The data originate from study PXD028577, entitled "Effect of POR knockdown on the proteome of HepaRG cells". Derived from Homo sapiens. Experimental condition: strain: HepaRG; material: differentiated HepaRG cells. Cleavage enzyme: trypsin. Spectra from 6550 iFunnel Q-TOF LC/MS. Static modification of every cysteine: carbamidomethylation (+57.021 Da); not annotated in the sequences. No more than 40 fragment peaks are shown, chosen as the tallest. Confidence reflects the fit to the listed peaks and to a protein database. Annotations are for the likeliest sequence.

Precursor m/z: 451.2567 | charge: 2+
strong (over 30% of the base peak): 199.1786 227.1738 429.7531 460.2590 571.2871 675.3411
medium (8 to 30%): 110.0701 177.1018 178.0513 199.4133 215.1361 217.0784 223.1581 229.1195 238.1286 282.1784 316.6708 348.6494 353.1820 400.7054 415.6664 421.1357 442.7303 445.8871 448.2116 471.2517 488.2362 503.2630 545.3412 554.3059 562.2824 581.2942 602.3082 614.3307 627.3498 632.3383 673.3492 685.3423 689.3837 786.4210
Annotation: no ion series assigned
Shortlist: no reliable match